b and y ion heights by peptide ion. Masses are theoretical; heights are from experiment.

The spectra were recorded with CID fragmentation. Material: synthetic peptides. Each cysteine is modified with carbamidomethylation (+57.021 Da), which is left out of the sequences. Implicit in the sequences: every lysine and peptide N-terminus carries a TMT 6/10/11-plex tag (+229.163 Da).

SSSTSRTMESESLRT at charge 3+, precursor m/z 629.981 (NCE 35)
(404.234,133) [b2]
(418.227,333) [b6(2+)]
(476.283,467) [y4]
(491.266,67) [b3]
(534.271,267) [b8(2+)]
(592.314,200) [b4]
(598.793,1000) [b9(2+)]
(605.325,133) [y5]
(642.309,133) [b10(2+)]
(679.346,133) [b5]
(692.357,667) [y6]
(699.338,67) [y12(2+)]
(706.830,933) [b11(2+)]
(742.854,133) [y13(2+)]
(750.346,667) [b12(2+)]
(786.370,267) [y14(2+)]
(806.888,533) [b13(2+)]
(821.400,333) [y7]
(835.447,67) [b6]
(952.440,133) [y8]
(1053.488,200) [y9]

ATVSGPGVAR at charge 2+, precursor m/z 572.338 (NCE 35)
(175.119,160) [y1]
(246.156,40) [y2]
(301.207,420) [b1]
(345.224,10) [y3]
(402.255,350) [b2]
(499.299,170) [y5]
(501.323,510) [b3]
(556.320,260) [y6]
(588.355,300) [b4]
(643.352,600) [y7]
(645.377,460) [b5]
(742.430,370) [b6]
(799.451,660) [b7]
(843.468,1000) [y9]
(898.520,590) [b8]
(969.557,650) [b9]

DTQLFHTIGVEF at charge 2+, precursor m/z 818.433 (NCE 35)
(345.197,20) [b1]
(486.261,140) [b6(2+)]
(536.785,250) [b7(2+)]
(564.303,40) [y5]
(574.303,50) [b3]
(593.327,120) [b8(2+)]
(621.838,1000) [b9(2+)]
(665.350,40) [y6]
(671.372,600) [b10(2+)]
(687.387,140) [b4]
(735.893,990) [b11(2+)]
(802.409,70) [y7]
(834.456,270) [b5]
(949.478,20) [y8]
(971.515,190) [b6]
(1062.562,10) [y9]
(1072.562,90) [b7]
(1185.646,30) [b8]
(1242.668,10) [b9]
(1291.668,20) [y11]

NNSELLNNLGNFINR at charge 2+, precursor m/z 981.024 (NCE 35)
(289.162,30) [y2]
(344.213,140) [b1]
(402.246,90) [y3]
(458.256,220) [b2]
(531.278,10) [y9(2+)]
(545.288,240) [b3]
(549.314,150) [y4]
(587.820,70) [y10(2+)]
(644.362,20) [y11(2+)]
(663.357,130) [y5]
(674.331,1000) [b4]
(720.379,600) [y6]
(787.415,790) [b5]
(833.463,320) [y7]
(900.499,720) [b6]
(947.506,380) [y8]
(1014.542,410) [b7]
(1061.549,820) [y9]
(1128.585,440) [b8]
(1174.633,650) [y10]
(1241.669,480) [b9]
(1287.717,780) [y11]
(1298.690,170) [b10]
(1412.733,220) [b11]
(1416.759,310) [y12]
(1503.791,310) [y13]
(1559.802,220) [b12]
(1617.834,280) [y14]
(1672.886,140) [b13]
(1786.929,320) [b14]

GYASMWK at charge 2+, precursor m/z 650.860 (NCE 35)
(287.192,400) [b1]
(376.276,700) [y1]
(450.255,630) [b2]
(507.768,40) [y6(2+)]
(521.292,690) [b3]
(562.355,1000) [y2]
(608.324,660) [b4]
(693.396,500) [y3]
(739.365,690) [b5]
(780.428,980) [y4]
(851.465,870) [y5]
(925.444,500) [b6]
(1014.528,270) [y6]

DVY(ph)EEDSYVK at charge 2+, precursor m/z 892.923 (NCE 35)
(345.197,190) [b1]
(376.276,410) [y1]
(444.266,90) [b2]
(475.344,120) [y2]
(638.407,100) [y3]
(671.294,10) [y8(2+)]
(687.295,90) [b3]
(725.440,1000) [y4]
(816.338,230) [b4]
(840.466,250) [y5]
(945.380,160) [b5]
(969.509,140) [y6]
(1060.407,970) [b6]
(1098.552,70) [y7]
(1147.439,50) [b7]
(1310.503,50) [b8]
(1341.581,90) [y8]
(1409.571,270) [b9]
(1440.650,130) [y9]

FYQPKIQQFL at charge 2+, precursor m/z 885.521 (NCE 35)
(377.239,140) [b1]
(540.302,180) [b2]
(561.839,120) [b5(2+)]
(618.381,180) [b6(2+)]
(668.361,450) [b3]
(682.411,390) [b7(2+)]
(697.406,30) [y9(2+)]
(746.440,1000) [b8(2+)]
(765.413,20) [b4]
(819.974,850) [b9(2+)]
(1005.629,50) [y6]
(1102.682,590) [y7]
(1122.671,60) [b5]
(1230.741,90) [y8]
(1235.755,120) [b6]
(1363.814,60) [b7]
(1393.804,160) [y9]

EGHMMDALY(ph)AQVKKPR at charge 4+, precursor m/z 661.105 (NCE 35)
(272.172,90) [y2]
(277.150,180) [b3(2+)]
(315.218,40) [y3(2+)]
(329.567,20) [y4(3+)]
(342.670,270) [b4(2+)]
(359.213,70) [b1]
(362.590,20) [y5(3+)]
(405.276,20) [y6(3+)]
(408.191,90) [b5(2+)]
(416.234,100) [b2]
(428.955,50) [y7(3+)]
(465.704,370) [b6(2+)]
(493.847,90) [y4(2+)]
(501.223,290) [b7(2+)]
(509.965,60) [y8(3+)]
(543.382,110) [y5(2+)]
(547.660,70) [y9(3+)]
(553.293,620) [b3]
(557.765,50) [b8(2+)]
(571.339,280) [y10(3+)]
(607.411,80) [y6(2+)]
(609.681,80) [y11(3+)]
(629.430,1000) [y3]
(642.929,380) [y7(2+)]
(653.361,30) [y12(3+)]
(671.663,20) [b13(3+)]
(679.280,60) [b9(2+)]
(684.334,120) [b4]
(697.042,110) [y13(3+)]
(714.798,20) [b10(2+)]
(742.728,40) [y14(3+)]
(761.735,60) [y15(3+)]
(764.444,310) [y8(2+)]
(778.827,60) [b11(2+)]
(790.749,150) [b14(3+)]
(815.374,40) [b5]
(820.986,240) [y9(2+)]
(823.100,170) [b15(3+)]
(828.362,280) [b12(2+)]
(856.505,500) [y10(2+)]
(914.018,370) [y11(2+)]
(930.401,290) [b6]
(979.539,270) [y12(2+)]
(986.688,10) [y4]
(1001.438,40) [b7]
(1006.991,30) [b13(2+)]
(1045.059,30) [y13(2+)]
(1114.522,10) [b8]

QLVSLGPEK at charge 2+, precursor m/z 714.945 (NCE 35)
(330.200,100) [y4(2+)]
(358.229,380) [b1]
(376.276,270) [y1]
(471.313,480) [b2]
(505.318,30) [y2]
(570.381,590) [b3]
(602.371,490) [y3]
(657.413,440) [b4]
(659.393,1000) [y4]
(770.497,320) [b5]
(772.477,290) [y5]
(827.519,410) [b6]
(859.509,830) [y6]
(958.577,440) [y7]
(1053.614,150) [b8]
(1071.661,350) [y8]

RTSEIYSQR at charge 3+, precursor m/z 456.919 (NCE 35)
(175.119,320) [y1]
(193.639,60) [b1(2+)]
(244.163,80) [b2(2+)]
(277.140,80) [y4(2+)]
(287.679,140) [b3(2+)]
(303.178,80) [y2]
(333.682,20) [y5(2+)]
(352.200,900) [b4(2+)]
(386.271,110) [b1]
(390.210,550) [y3]
(398.203,50) [y6(2+)]
(408.742,320) [b5(2+)]
(441.719,200) [y7(2+)]
(487.319,20) [b2]
(490.274,640) [b6(2+)]
(492.243,20) [y8(2+)]
(533.790,470) [b7(2+)]
(553.273,1000) [y4]
(574.351,160) [b3]
(597.819,830) [b8(2+)]
(666.357,510) [y5]
(703.394,60) [b4]
(795.400,60) [y6]
(816.478,110) [b5]
(882.432,90) [y7]
(979.541,30) [b6]
(983.479,20) [y8]
(1066.573,20) [b7]

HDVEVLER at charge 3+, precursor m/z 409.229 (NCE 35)
(175.119,120) [y1]
(184.118,20) [b1(2+)]
(209.126,30) [y3(2+)]
(241.632,200) [b2(2+)]
(258.661,70) [y4(2+)]
(291.166,490) [b3(2+)]
(304.162,160) [y2]
(323.182,20) [y5(2+)]
(355.687,1000) [b4(2+)]
(367.229,100) [b1]
(372.716,50) [y6(2+)]
(417.246,380) [y3]
(482.256,330) [b2]
(516.314,470) [y4]
(526.285,110) [b7(2+)]
(581.324,130) [b3]
(645.357,550) [y5]
(710.367,150) [b4]
(744.425,30) [y6]
(809.435,30) [b5]

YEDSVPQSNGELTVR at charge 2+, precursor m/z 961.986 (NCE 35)
(375.235,10) [y3]
(393.234,60) [b1]
(488.319,70) [y4]
(522.276,120) [b2]
(637.303,750) [b3]
(674.383,40) [y6]
(724.335,360) [b4]
(788.426,30) [y7]
(823.404,570) [b5]
(875.458,60) [y8]
(920.456,10) [b6]
(1003.517,20) [y9]
(1048.515,50) [b7]
(1100.569,1000) [y10]
(1135.547,20) [b8]
(1199.638,80) [y11]
(1249.590,20) [b9]
(1286.670,670) [y12]
(1401.697,110) [y13]
(1435.654,70) [b11]
(1530.740,70) [y14]
(1548.738,20) [b12]
(1649.786,10) [b13]
(1748.854,50) [b14]